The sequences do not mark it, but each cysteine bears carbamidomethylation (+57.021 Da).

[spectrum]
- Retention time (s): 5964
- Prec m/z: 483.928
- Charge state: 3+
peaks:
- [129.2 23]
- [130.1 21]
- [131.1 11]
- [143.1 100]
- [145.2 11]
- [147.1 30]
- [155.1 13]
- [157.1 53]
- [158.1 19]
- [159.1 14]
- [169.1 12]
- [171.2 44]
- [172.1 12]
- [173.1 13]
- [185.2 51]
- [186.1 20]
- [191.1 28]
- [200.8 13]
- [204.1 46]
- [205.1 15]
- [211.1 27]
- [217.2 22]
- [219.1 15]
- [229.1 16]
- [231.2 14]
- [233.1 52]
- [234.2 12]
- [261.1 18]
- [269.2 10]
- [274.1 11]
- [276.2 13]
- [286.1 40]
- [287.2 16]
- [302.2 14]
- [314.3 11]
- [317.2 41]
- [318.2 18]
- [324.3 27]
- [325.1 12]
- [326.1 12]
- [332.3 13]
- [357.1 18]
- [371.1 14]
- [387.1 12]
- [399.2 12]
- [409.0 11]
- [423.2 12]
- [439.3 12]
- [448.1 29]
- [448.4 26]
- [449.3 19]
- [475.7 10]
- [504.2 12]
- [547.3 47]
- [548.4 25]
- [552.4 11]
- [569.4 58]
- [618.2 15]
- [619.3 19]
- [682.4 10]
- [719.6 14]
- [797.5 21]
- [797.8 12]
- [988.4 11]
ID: IAFLDGNTAVMLGK (prob. 99%)
Mods: none; Explained intensity: 21%; Cleavages seen: 7 of 13; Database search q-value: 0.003; Source protein: Tr-type G domain-containing protein (AB1Y20_019518, A0AB34JRC3); Residues: 445-458; Taxon: Prymnesium parvum; Residues the ladder does not order: I1-A2, L4-T8, V10-M11
Assigned peaks: 147.1 [y1]; 157.1 [a2]; 185.2 [b2]; 204.1 [y2]; 317.2 [y3]; 332.3 [b3]; 547.3 [y5]; 618.2 [y6]

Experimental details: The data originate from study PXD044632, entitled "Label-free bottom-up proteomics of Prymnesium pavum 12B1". Sampled organism(s): Prymnesium parvum. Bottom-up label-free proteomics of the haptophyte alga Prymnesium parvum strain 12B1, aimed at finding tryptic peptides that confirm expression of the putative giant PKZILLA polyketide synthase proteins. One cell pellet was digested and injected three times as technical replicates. Conditions of this sample: strain: 12B1; material: lyophilized cell pellet; extract: tryptic peptides (urea/SDS lysate). The protease used was trypsin. Which instrument and fragmentation? Orbitrap Fusion and HCD. Fragment m/z values are accurate only to about 0.5.